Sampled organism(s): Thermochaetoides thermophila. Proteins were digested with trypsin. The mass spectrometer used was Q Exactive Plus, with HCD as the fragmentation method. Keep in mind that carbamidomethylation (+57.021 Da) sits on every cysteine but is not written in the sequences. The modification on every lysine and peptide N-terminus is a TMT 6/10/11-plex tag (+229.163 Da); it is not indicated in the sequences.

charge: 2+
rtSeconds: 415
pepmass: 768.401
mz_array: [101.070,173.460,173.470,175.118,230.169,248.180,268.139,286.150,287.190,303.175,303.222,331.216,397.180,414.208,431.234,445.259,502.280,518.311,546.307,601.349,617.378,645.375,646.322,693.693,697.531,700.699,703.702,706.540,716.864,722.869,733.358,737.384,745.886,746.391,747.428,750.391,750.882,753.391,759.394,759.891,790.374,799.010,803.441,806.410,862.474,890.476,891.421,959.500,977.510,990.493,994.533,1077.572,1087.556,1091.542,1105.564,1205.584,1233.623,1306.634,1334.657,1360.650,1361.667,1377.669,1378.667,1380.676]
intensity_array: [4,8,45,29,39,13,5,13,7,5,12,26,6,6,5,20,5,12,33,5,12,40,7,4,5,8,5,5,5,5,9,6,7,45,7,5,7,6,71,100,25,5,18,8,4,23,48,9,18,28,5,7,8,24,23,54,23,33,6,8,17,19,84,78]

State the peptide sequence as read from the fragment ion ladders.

Converting the precursor at m/z 768.401 (2+) to neutral mass gives 1534.787 Da.

Reading from the C-terminal end, the y series starts at water plus a proton (19.018):
y1 175.118: +156.100 = R
y2 303.175: +128.057 = Q
y3 431.234: +128.059 = Q
y5 646.322: +215.088 = a gap (could be N + T, or Q + S, in either order)
y6 733.358: +87.036 = S
y7 790.374: +57.016 = G
y8 891.421: +101.047 = T
y9 990.493: +99.072 = V
y10 1091.542: +101.049 = T
y11 1205.584: +114.042 = N
Delta mass, final y ion to intact peptide (MH+): 330.21 = T with the terminal +229.16

Reading the b ions from the N-terminus, with a proton (1.007) as the start:
b1 331.216: +330.209 = T with the terminal +229.16
b2 445.259: +114.043 = N
b3 546.307: +101.048 = T
b4 645.375: +99.068 = V
b6 803.441: +158.066 = a gap (could be A + S, or G + T, in either order)
b7 890.476: +87.035 = S
b8 977.510: +87.034 = S
b9 1105.564: +128.054 = Q
b10 1233.623: +128.059 = Q
b11 1361.667: +128.044 = Q
From the last b ion to the whole peptide (MH+ - H2O): 156.12 = R

Matched to TNTVTGSSQQQR, 1534.790 Da calc.

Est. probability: 0.99
Annotated peaks: 759.891 = precursor-NH3++, 759.394 = precursor-H2O++, 1205.584 = y11, 891.421 = y8, 645.375 = b4, 230.169 = cleaved tag, 546.307 = b3, 175.118 = y1, 990.493 = y9, 331.216 = b1, 790.374 = y7, 1091.542 = y10, 890.476 = b7, 1105.564 = b9, 1233.623 = b10, 445.259 = b2, 977.510 = b8, 803.441 = b6, 1361.667 = b11, 286.150 = y2-NH3, 518.311 = a3, 617.378 = a4, 303.222 = a1, 733.358 = y6, 959.500 = b8-H2O, 1087.556 = b9-H2O, 1077.572 = a9, 646.322 = y5, 414.208 = y3-NH3, 431.234 = y3, 303.175 = y2, 101.070 = Imm-Q